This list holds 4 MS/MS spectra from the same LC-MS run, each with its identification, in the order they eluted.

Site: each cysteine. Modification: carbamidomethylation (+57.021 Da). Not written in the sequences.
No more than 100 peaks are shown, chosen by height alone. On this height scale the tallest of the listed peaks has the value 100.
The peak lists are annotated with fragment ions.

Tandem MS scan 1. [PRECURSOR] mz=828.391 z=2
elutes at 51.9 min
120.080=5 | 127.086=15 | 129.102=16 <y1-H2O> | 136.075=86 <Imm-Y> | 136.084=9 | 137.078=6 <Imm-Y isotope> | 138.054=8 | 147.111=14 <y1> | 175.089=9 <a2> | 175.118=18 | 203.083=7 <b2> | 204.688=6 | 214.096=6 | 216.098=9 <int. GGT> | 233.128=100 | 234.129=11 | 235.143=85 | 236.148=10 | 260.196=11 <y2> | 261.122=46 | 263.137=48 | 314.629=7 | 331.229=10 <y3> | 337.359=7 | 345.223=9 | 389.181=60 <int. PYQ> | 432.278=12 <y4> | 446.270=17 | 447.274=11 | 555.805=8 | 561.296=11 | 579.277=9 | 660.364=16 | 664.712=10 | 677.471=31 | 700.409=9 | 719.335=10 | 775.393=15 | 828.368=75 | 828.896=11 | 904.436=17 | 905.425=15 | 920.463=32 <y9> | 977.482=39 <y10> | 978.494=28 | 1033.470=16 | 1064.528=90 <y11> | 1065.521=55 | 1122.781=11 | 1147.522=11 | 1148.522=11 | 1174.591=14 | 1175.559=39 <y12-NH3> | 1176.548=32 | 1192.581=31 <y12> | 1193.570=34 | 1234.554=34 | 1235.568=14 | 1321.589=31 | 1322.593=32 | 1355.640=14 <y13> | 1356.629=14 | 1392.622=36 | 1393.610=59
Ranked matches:
1. AMPYQSGGTNTDTAIK picked at isotope +1 (99%)
Molecular formula: C69H111N19O26S
Monoisotopic mass: 1653.7668 Da
Bond coverage: 10 of 15
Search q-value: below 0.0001

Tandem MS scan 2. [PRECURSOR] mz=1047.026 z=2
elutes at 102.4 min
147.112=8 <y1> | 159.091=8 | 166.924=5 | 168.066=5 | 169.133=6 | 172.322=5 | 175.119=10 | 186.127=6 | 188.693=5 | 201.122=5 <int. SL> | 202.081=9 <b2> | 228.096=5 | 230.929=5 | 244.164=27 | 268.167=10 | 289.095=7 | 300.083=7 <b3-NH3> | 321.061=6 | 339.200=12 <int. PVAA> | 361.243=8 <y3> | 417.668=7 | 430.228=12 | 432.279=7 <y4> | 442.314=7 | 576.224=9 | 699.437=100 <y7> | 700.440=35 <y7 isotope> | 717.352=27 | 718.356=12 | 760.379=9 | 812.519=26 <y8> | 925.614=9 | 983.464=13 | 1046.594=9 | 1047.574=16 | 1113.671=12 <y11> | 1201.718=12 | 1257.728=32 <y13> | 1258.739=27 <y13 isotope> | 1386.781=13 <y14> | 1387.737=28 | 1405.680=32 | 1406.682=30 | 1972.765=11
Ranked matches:
1. SNDSGSSAEGSTSLLPVAALTK picked at isotope +1 (90%)
Molecular formula: C86H146N24O36
Monoisotopic mass: 2091.0332 Da
Bond coverage: 9 of 21
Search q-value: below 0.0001

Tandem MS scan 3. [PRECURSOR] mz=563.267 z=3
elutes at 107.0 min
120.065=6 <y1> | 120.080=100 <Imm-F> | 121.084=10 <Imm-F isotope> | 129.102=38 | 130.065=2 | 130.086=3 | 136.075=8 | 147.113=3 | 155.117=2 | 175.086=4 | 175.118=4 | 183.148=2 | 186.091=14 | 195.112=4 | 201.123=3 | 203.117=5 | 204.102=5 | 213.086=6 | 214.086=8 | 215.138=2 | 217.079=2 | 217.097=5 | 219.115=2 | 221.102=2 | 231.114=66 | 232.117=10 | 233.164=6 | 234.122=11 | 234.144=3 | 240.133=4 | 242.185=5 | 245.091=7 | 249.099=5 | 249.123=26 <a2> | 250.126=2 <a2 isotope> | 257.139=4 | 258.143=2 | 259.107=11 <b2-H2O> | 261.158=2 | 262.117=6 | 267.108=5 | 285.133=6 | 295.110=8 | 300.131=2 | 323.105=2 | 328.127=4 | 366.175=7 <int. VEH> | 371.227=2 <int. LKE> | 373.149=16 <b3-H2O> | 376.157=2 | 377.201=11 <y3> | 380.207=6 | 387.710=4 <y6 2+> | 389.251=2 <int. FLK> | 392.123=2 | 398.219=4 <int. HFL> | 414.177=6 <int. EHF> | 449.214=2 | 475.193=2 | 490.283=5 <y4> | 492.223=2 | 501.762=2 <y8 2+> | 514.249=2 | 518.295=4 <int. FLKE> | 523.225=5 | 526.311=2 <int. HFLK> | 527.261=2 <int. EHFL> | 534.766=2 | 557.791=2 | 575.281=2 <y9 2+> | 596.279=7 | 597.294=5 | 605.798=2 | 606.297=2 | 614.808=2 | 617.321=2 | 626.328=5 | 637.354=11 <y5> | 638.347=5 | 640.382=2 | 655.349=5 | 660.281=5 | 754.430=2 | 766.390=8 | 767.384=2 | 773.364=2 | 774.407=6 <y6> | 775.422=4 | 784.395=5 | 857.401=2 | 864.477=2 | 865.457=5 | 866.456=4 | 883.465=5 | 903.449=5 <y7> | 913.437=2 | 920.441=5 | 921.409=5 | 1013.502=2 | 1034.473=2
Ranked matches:
1. EFNFM[+15.9949]VEHFLKET picked at isotope +1 (99%)
Molecular formula: C78H111N17O23S
Monoisotopic mass: 1685.7759 Da
Bond coverage: 8 of 12
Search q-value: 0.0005

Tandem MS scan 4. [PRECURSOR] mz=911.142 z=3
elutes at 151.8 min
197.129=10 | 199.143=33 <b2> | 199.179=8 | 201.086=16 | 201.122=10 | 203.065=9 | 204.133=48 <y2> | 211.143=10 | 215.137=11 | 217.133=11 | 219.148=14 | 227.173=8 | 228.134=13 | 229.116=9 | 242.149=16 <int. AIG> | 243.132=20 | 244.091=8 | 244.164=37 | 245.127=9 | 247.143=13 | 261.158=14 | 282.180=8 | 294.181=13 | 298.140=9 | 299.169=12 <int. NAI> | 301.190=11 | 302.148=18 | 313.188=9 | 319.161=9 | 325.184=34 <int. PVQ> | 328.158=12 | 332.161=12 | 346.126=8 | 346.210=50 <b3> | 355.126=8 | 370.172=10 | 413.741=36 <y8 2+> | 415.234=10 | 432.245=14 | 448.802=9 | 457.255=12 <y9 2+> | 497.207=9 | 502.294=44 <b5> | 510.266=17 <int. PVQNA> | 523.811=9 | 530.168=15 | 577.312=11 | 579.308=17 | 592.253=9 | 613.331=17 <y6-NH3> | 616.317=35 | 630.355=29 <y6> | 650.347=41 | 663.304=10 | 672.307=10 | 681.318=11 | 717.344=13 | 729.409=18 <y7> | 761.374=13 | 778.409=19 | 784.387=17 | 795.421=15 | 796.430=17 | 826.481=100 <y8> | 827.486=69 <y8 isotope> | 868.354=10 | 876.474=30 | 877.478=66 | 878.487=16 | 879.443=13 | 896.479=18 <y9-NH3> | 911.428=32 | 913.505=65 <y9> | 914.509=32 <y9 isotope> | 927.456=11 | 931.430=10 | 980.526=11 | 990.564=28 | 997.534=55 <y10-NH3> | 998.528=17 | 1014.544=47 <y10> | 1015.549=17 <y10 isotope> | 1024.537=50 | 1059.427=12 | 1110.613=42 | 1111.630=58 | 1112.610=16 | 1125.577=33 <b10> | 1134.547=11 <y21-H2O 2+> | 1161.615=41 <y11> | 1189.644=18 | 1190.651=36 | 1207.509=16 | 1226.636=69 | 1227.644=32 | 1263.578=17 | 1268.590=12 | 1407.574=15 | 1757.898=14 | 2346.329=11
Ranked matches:
1. VVFVGSLEFFSDELFTSPVQNAIGK picked at isotope +1 (90%)
Molecular formula: C128H192N28O38
Monoisotopic mass: 2729.3952 Da
Bond coverage: 11 of 24
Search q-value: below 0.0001

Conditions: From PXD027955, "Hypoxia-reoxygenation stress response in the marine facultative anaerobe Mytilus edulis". The analysed material came from Mytilus edulis. Sample conditions: material: digestive gland mitochondria; extract: phosphoprotein enrichment; treatment: hypoxia-reoxygenation (10 min anoxia, 15 min reoxygenation). Protein digestion was performed with trypsin. Run on Q Exactive.